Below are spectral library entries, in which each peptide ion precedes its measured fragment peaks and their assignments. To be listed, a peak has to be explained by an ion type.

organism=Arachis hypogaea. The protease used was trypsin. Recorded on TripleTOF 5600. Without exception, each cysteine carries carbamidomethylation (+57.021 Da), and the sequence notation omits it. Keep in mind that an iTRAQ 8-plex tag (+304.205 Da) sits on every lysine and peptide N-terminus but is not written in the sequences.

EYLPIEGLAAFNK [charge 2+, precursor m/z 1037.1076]
305.211 ... 11.5 <intact tag>
434.252 ... 49.7 <b1>
451.318 ... 25.3 <y1>
565.360 ... 11.9 <y2>
569.326 ... 15.5 <a2>
597.318 ... 63.2 <b2>
682.399 ... 15.4 <y10^2+>
710.404 ... 100.0 <b3>
712.428 ... 8.6 <y3>
783.469 ... 12.1 <y4>
920.537 ... 9.4 <b5>
1024.606 ... 8.5 <y7>
1028.573 ... 7.8 <precursor-NH3^2+>
1049.577 ... 9.5 <b6>
1153.641 ... 6.9 <y8>
1290.737 ... 6.9 <b9>
1361.758 ... 7.3 <b10>
1363.774 ... 25.6 <y10>
Confidence in the match: confident, 99%

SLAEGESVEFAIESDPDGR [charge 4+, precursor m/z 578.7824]
175.121 ... 38.3 <y1>
232.142 ... 100.0 <y2>
305.213 ... 64.5 <intact tag>
392.244 ... 53.5 <b1>
444.216 ... 71.3 <y4>
487.319 ... 27.2 <b2-H2O>
505.332 ... 38.4 <b2>
576.373 ... 42.6 <b3>
646.272 ... 28.6 <y6>
705.403 ... 35.4 <b4>
959.435 ... 26.8 <y9>
960.484 ... 24.3 <b7-H2O>
Confidence in the match: confident, 99%

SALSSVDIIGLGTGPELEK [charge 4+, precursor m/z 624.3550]
284.123 ... 21.2 <internal-GPE>
305.211 ... 31.4 <intact tag>
392.240 ... 46.2 <b1>
445.269 ... 28.0 <b2-H2O>
451.316 ... 100.0 <y1>
463.275 ... 84.5 <b2>
576.358 ... 38.0 <b3>
580.353 ... 50.9 <y2>
645.372 ... 24.1 <b4-H2O>
663.388 ... 23.4 <b4>
693.448 ... 30.7 <y3>
732.420 ... 36.7 <b5-H2O>
750.429 ... 19.7 <b5>
964.522 ... 79.6 <b7>
Confidence in the match: confident, 99%

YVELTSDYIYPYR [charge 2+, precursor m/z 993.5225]
136.074 ... 43.4 <imm. Y>
175.120 ... 61.3 <y1>
305.214 ... 26.8 <intact tag>
435.236 ... 59.3 <y3>
440.287 ... 30.2 <a1>
468.270 ... 100.0 <b1>
567.339 ... 59.1 <b2>
598.290 ... 48.0 <y4>
874.442 ... 94.9 <y6>
1076.506 ... 36.7 <y8>
1177.570 ... 31.2 <y9>
1275.654 ... 27.7 <b8>
Confidence in the match: confident, 99%